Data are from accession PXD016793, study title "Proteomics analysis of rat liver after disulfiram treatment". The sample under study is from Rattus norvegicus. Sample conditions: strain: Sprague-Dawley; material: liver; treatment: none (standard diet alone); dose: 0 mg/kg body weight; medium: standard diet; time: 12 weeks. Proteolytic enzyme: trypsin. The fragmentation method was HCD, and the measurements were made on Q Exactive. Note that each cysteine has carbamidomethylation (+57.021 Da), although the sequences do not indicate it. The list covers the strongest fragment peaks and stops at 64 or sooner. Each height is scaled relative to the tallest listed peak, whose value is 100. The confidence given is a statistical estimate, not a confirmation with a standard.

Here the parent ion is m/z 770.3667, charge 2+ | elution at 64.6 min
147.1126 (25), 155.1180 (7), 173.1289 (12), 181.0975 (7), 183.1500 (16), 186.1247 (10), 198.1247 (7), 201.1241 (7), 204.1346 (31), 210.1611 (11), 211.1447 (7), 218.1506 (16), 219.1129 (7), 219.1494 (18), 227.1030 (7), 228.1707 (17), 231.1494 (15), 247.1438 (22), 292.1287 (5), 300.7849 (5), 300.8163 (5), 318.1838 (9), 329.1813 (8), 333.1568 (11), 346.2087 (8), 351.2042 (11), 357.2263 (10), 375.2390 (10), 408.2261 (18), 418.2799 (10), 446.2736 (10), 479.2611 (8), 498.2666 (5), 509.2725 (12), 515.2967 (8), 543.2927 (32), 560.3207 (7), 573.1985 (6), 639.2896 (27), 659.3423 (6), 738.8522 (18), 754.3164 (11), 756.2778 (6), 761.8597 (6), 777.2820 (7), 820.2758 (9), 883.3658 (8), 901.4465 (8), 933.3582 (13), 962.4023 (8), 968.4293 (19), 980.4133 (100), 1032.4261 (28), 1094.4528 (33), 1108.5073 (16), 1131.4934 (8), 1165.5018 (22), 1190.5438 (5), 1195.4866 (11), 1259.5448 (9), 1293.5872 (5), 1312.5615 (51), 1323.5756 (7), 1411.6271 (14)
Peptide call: KVFANPEDCAGFGK [firm, 99%]
Theoretical neutral mass: 1538.7188 Da | Mass error: +0.1 ppm | Share of listed intensity explained: 65% | Bonds covered: 13 of 13 | Precursor neutral mass: 1538.719 Da | Peptide ends: one end was not made by the enzyme | Residues whose order the peaks leave open: none
Peak labels: 147.1126 (y_1) | 186.1247 (y_2-H2O) | 204.1346 (y_2) | 210.1611 (b_2-H2O) | 211.1447 (b_2-NH3) | 219.1129 (internal FA) | 219.1494 (internal VF-CO) | 227.1030 (internal PE) | 228.1707 (b_2) | 247.1438 (internal VF) | 318.1838 (internal VFA) | 333.1568 (internal FAN) | 351.2042 (y_3) | 357.2263 (b_3-H2O) | 375.2390 (b_3) | 408.2261 (y_4) | 418.2799 (a_4) | 446.2736 (b_4) | 479.2611 (y_5) | 543.2927 (b_5-NH3) | 560.3207 (b_5) | 573.1985 (internal PEDCA) | 639.2896 (y_6) | 754.3164 (y_7) | 761.8597 (p-NH3²⁺) | 883.3658 (y_8) | 901.4465 (b_8) | 962.4023 (y_9-H2O) | 980.4133 (y_9) | 1094.4528 (y_10) | 1165.5018 (y_11) | 1312.5615 (y_12) | 1411.6271 (y_13)